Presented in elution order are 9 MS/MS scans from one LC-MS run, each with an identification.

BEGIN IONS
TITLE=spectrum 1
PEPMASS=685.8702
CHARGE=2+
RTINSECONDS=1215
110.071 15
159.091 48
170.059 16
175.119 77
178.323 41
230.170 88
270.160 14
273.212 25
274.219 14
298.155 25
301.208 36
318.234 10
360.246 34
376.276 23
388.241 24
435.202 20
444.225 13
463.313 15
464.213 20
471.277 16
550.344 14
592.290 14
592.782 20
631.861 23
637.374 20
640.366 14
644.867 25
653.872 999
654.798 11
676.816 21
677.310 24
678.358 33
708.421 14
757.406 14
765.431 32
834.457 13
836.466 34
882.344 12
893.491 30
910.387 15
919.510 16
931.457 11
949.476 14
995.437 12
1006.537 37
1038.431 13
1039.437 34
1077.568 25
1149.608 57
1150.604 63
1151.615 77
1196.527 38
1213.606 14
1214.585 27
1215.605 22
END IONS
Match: [TMT6plex]-ASM[Oxidation]AGASSSK[TMT6plex] (strong)
Source protein: Treacle protein (TCOF1, Q13428)
Neutral mass: 1369.726 Da
Matched peaks: 653.872 precursor-CH4SO^2+; 230.170 whole tag; 1006.537 y9-CH4SO; 301.208 b1; 836.466 y7; 360.246 a2; 765.431 y6; 273.212 a1; 388.241 b2; 376.276 y1; 637.374 y4; 919.510 y8-CH4SO; 471.277 b3-CH4SO; 463.313 y2; 757.406 b7-CH4SO; 708.421 y5; 550.344 y3

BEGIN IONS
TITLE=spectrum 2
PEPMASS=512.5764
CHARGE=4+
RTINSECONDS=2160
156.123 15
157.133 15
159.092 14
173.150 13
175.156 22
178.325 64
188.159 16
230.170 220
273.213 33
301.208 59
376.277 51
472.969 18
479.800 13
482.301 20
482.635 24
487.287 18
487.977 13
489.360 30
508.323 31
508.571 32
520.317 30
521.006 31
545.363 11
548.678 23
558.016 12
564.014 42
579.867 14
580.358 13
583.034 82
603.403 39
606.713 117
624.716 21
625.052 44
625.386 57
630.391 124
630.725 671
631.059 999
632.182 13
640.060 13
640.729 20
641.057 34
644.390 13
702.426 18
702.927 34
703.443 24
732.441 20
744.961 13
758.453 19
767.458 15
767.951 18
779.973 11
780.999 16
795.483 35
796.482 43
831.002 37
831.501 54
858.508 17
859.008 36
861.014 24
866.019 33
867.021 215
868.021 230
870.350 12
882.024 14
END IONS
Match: [TMT6plex]-AWGGK[TMT6plex]K[TMT6plex]ENLK[TMT6plex] (strong)
Source protein: Fructose-bisphosphate aldolase A (ALDOA, P04075)
Neutral mass: 2046.276 Da
Matched peaks: 230.170 whole tag; 583.034 y9^3+; 301.208 b1; 376.277 y1; 603.403 y3; 273.213 a1; 508.571 precursor-NH3^4+ M+1; 508.323 precursor-NH3^4+; 521.006 y8^3+; 520.317 b8^3+; 489.360 y2; 482.635 b7^3+ M+1; 482.301 b7^3+; 732.441 y4; 487.287 b2; 780.999 y8^2+; 159.092 imm W; 479.800 b5^2+; 558.016 b9^3+; 545.363 y5^2+; 779.973 b8^2+

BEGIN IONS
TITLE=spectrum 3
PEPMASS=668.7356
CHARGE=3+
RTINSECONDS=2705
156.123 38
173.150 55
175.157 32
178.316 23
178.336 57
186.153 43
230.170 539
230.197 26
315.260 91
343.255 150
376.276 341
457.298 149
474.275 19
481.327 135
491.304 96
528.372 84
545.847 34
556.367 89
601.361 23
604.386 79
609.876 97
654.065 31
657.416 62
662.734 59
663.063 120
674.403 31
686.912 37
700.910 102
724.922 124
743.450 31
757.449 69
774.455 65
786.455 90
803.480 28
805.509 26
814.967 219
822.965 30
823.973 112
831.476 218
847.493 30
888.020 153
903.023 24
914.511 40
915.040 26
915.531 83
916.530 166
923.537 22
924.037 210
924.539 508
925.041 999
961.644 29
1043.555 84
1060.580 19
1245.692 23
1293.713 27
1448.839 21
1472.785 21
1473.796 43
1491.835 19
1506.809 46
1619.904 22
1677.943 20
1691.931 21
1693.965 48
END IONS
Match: [TMT6plex]-LNVTEQEK[TMT6plex]IDK[TMT6plex] (very strong)
Source protein: Alpha-enolase (ENO1, P06733)
Neutral mass: 2003.185 Da
Matched peaks: 230.170 whole tag; 376.276 y1; 814.967 b10^2+; 831.476 y10^2+; 343.255 b1; 457.298 b2; 481.327 y4^2+; 724.922 y8^2+; 663.063 precursor-NH3^3+; 700.910 b8^2+; 609.876 y6^2+; 491.304 y2; 315.260 a1; 786.455 b5; 556.367 b3; 528.372 a3; 1043.555 b7; 604.386 y3; 757.449 b9^2+; 774.455 y9^2+; 657.416 b4; 662.734 precursor-H2O^3+; 914.511 b6; 545.847 y5^2+; 674.403 y7^2+; 822.965 y10-NH3^2+; 961.644 y4; 601.361 y6-NH3^2+; 1448.839 y8; 474.275 y2-NH3

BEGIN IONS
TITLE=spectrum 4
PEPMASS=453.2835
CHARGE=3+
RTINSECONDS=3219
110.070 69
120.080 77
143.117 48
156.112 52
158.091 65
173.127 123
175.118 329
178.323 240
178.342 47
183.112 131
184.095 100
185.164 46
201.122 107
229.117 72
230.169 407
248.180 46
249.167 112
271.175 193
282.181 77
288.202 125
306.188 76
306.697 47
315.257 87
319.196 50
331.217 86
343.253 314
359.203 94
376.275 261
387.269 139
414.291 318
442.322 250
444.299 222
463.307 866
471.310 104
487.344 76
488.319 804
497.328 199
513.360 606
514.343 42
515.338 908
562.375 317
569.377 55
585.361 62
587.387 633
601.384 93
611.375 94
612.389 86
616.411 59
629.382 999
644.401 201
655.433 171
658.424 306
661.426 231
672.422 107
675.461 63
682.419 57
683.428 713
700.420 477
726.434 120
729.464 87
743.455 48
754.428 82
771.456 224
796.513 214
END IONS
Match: [TMT6plex]-LATNAAVTVLR (very strong)
Source protein: T-complex protein 1 subunit theta (CCT8, P50990)
Neutral mass: 1356.829 Da
Matched peaks: 629.382 b4; 515.338 b3; 488.319 y4; 587.387 y5; 700.420 b5; 230.169 whole tag; 175.118 y1; 414.291 b2; 343.253 b1; 658.424 y6; 771.456 b6; 497.328 b3-H2O; 271.175 y2-NH3; 387.269 y3; 183.112 internal-VT-H2O; 288.202 y2; 173.127 internal-VT-CO; 201.122 internal-VT; 672.422 a5; 611.375 b4-H2O; 601.384 a4; 315.257 a1; 729.464 y7; 754.428 b6-NH3; 487.344 a3; 158.091 y1-NH3; 569.377 y5-H2O
Probably co-isolated: [TMT6plex]-TIAPALVSK[TMT6plex] (3+, m/z 453.30): 376.275 y1; 444.299 b2; 463.307 y2; 562.375 y3; 612.389 b4; 675.461 y4; 683.428 b5; 796.513 b6

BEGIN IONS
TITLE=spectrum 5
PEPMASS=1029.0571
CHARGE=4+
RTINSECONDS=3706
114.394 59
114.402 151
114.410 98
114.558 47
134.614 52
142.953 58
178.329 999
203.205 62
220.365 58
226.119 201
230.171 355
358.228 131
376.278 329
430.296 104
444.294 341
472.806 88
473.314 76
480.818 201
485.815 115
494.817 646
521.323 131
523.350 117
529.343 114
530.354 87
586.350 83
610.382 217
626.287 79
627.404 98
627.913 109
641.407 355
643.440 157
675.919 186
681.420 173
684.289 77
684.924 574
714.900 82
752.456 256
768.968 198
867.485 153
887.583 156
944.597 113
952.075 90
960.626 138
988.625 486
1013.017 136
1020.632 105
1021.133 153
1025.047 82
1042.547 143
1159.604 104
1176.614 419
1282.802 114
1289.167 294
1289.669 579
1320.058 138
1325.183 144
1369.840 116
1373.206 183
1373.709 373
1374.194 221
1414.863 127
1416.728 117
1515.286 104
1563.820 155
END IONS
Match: [TMT6plex]-AK[TMT6plex]TQTPPVSPAPQPTEERLPSSPVYEDAASFK[TMT6plex] (strong)
Source protein: Src substrate cortactin (CTTN, Q14247)
Neutral mass: 4112.199 Da
Matched peaks: 494.817 b5^2+; 1289.669 y21^2+ M+1; 684.924 b9^2+; 988.625 b5; 1176.614 y19^2+; 1373.709 y23^2+ M+1; 230.171 whole tag; 641.407 b8^2+; 444.294 b4^2+; 376.278 y1; 1289.167 y21^2+; 752.456 y5; 610.382 y3; 226.119 internal-PQ; 768.968 b11^2+; 675.919 b9-H2O^2+; 1373.206 y23^2+; 681.420 y4; 887.583 b4; 867.485 y6; 1042.547 y27^3+; 1416.728 y24^2+; 523.350 y2; 485.815 b5-H2O^2+; 1159.604 y8

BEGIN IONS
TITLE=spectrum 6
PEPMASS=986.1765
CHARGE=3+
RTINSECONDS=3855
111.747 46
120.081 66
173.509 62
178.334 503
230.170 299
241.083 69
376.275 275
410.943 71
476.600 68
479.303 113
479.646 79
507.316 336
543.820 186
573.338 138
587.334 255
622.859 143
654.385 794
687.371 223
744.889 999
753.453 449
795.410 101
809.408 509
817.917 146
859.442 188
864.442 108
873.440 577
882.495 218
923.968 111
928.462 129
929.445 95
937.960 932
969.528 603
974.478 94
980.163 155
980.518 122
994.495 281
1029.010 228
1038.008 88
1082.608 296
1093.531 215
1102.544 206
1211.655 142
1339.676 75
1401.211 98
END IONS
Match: [TMT6plex]-K[TMT6plex]QQNESAEDEQELSEVFMK[TMT6plex] (very strong)
Source protein: DNA-directed RNA polymerase II subunit RPB4 (POLR2D, O15514)
Neutral mass: 2955.508 Da
Matched peaks: 744.889 b9^2+; 937.960 b12^2+; 654.385 y3; 969.528 y6; 873.440 b11^2+; 809.408 b10^2+; 753.453 y4; 507.316 y2; 230.170 whole tag; 1082.608 y7; 994.495 b13^2+; 376.275 y1; 587.334 b6^2+; 1029.010 b14-H2O^2+; 687.371 b8^2+; 882.495 y5; 1093.531 b15-H2O^2+; 1102.544 b15^2+; 543.820 b5^2+; 622.859 b7^2+; 1211.655 y8; 479.303 b4^2+; 864.442 b11-H2O^2+; 929.445 b12-NH3^2+; 1038.008 b14^2+; 120.081 imm F

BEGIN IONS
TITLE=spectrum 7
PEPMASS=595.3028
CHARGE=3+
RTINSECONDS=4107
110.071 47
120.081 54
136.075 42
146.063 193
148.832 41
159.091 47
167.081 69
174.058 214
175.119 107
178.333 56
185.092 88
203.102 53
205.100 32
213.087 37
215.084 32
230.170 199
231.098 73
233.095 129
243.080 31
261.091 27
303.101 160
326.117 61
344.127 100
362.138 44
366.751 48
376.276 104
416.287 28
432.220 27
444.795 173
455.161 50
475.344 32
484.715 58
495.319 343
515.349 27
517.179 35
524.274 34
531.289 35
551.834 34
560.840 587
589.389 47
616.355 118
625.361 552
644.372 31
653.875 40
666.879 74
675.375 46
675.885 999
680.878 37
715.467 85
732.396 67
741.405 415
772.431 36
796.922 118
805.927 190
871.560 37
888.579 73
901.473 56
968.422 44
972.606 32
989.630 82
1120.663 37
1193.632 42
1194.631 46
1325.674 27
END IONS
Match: [Acetyl]-MEMTEMTGVSLK[TMT6plex]R (very strong)
Source protein: Pseudouridylate synthase 7 homolog (PUS7, Q96PZ0)
Neutral mass: 1782.887 Da
Matched peaks: 675.885 y10^2+; 560.840 y8^2+; 625.361 y9^2+; 741.405 y11^2+; 495.319 y7^2+; 174.058 b1; 230.170 whole tag; 146.063 a1; 805.927 y12^2+; 444.795 y6^2+; 303.101 b2; 233.095 internal-MT; 796.922 y12-H2O^2+; 616.355 y9-H2O^2+; 175.119 y1; 344.127 internal-EMT-H2O; 715.467 y4-NH3; 989.630 y7; 666.879 y10-H2O^2+; 231.098 internal-TE; 888.579 y6; 732.396 y11-H2O^2+; 203.102 internal-TE-CO; 366.751 y4^2+; 362.138 internal-EMT; 871.560 y6-NH3; 1120.663 y8; 213.087 internal-TE-H2O; 517.179 b4-H2O; 551.834 y8-H2O^2+; 215.084 internal-MT-H2O; 972.606 y7-NH3; 205.100 internal-MT-CO; 243.080 internal-EM-H2O; 416.287 y5^2+; 261.091 internal-EM; 515.349 y2-NH3

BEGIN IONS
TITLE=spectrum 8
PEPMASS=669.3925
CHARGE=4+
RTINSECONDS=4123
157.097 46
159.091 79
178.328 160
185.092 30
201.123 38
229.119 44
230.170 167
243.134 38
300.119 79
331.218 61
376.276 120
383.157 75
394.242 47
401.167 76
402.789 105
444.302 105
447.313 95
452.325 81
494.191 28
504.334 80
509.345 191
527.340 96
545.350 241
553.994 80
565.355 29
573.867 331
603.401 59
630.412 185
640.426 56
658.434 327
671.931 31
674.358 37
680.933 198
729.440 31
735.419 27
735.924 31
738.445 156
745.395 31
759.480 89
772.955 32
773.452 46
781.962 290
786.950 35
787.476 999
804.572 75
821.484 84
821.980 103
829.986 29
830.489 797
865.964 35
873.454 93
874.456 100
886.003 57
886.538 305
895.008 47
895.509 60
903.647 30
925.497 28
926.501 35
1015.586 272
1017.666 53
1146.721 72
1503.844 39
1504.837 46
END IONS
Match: [TMT6plex]-TITLEVEPSDTIENVK[TMT6plex]AK[TMT6plex] (very strong)
Neutral mass: 2673.541 Da
Matched peaks: 787.476 b5; 830.489 y11^2+; 573.867 y6^2+; 658.434 b4; 886.538 b6; 781.962 y10^2+; 1015.586 b7; 545.350 b3; 680.933 y8^2+; 509.345 y5^2+; 630.412 y7^2+; 230.170 whole tag; 738.445 y9^2+; 376.276 y1; 402.789 y3^2+; 444.302 b2; 821.980 y11-NH3^2+; 527.340 b3-H2O; 447.313 y2; 759.480 a5; 821.484 y11-H2O^2+; 452.325 y4^2+; 553.994 y11^3+; 300.119 internal-PSD; 401.167 internal-PSDT; 804.572 y3; 1146.721 y6; 331.218 b1; 895.509 y12^2+ M+1; 886.003 y12-H2O^2+; 640.426 b4-H2O; 895.008 y12^2+; 157.097 internal-PS-CO; 773.452 y10-NH3^2+; 229.119 internal-EV; 243.134 internal-LE; 201.123 internal-EV-CO; 772.955 y10-H2O^2+; 671.931 y8-H2O^2+; 729.440 y9-H2O^2+; 903.647 y4; 185.092 internal-PS; 565.355 y6-NH3^2+

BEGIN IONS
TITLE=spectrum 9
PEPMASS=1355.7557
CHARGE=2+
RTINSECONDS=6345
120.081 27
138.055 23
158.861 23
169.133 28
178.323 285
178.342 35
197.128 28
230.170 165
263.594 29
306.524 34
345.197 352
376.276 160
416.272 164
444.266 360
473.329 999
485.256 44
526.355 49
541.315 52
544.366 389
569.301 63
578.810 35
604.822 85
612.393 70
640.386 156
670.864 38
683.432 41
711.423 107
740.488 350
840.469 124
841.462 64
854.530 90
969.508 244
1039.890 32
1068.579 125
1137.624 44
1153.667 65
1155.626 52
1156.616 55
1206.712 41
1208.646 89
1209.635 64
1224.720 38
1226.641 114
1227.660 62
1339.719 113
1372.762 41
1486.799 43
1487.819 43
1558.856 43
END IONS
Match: [TMT6plex]-DVPVAEEVSALFAGELNPVAPK[TMT6plex] (very strong)
Source protein: AP-3 complex subunit delta-1 (AP3D1, O14617)
Neutral mass: 2709.497 Da
Matched peaks: 473.329 y2; 544.366 y3; 444.266 b2; 345.197 b1; 740.488 y5; 969.508 b7; 230.170 whole tag; 416.272 a2; 376.276 y1; 640.386 b4; 1068.579 b8; 840.469 b6; 1226.641 b10; 1339.719 b11; 711.423 b5; 854.530 y6; 1208.646 b10-H2O; 612.393 a4; 1153.667 y9; 541.315 b3; 526.355 y3-H2O; 1486.799 b12; 1206.712 y10-H2O; 683.432 a5; 1224.720 y10; 169.133 internal-VP-CO; 197.128 internal-VP; 120.081 imm F

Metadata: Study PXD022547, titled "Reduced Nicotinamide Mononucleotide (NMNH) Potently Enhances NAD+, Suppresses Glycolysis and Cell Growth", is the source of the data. The sample derives from Homo sapiens. Sample details: material: cultured cells. Digestion protease: trypsin. Setup: Orbitrap Fusion Lumos, HCD.